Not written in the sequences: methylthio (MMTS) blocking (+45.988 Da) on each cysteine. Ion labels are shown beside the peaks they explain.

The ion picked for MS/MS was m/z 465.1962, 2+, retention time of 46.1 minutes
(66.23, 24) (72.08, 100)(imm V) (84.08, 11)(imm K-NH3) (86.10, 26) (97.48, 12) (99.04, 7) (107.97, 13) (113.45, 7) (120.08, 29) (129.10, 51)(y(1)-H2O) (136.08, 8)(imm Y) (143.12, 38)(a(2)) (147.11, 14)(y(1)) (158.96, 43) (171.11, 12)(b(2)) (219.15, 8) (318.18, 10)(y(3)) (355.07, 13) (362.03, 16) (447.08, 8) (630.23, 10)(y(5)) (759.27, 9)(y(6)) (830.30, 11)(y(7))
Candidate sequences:
- VAEYCGNK - 99%
Modifications: only the fixed ones
Chemical formula: C38H60N10O13S2
Bond coverage: 5 of 7
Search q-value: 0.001
Source protein: Protein phosphatase 2C homolog 2 (PTC2, P39966)
Protein positions: 69-76

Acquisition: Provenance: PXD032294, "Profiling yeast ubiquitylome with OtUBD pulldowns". Sampled organism(s): Saccharomyces cerevisiae. Sample conditions: material: whole cell lysate, affinity pulldown eluate; medium: YPD; time: mid-exponential phase. The digest was prepared with trypsin. Measurements were performed with Q Exactive as the instrument.